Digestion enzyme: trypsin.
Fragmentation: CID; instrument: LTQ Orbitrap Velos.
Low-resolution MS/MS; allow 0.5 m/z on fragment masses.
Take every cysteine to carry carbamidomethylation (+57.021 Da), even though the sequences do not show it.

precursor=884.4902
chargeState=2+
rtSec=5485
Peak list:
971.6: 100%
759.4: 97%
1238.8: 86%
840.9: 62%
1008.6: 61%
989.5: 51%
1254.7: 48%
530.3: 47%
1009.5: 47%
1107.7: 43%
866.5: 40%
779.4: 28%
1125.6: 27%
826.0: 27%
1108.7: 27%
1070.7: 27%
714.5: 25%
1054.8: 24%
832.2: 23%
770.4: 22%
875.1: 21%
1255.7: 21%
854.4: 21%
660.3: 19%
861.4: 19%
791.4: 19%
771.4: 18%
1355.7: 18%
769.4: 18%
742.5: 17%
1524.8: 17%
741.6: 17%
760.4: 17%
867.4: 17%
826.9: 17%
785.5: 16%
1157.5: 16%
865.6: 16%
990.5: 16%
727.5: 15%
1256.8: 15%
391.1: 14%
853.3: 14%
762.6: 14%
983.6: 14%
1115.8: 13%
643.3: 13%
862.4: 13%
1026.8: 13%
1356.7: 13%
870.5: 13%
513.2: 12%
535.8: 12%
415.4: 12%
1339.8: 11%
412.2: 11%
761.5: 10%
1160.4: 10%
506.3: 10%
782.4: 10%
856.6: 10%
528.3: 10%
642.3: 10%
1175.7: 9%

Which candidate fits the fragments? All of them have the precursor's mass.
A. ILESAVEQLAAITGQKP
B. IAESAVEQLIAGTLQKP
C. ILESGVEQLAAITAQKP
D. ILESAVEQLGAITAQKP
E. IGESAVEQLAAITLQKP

Choice A, ILESAVEQLAAITGQKP.

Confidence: 0.99
Ion assignments: 1238.8 is b12; 1254.7 is y12; 530.3 is y5; 1107.7 is b11-18; 1125.6 is b11; 714.5 is y7; 1255.7 is y12 13C; 742.5 is b7; 1524.8 is b15; 785.5 is y8; 983.6 is b9; 643.3 is y6; 870.5 is b8; 1339.8 is b13; 412.2 is y4-17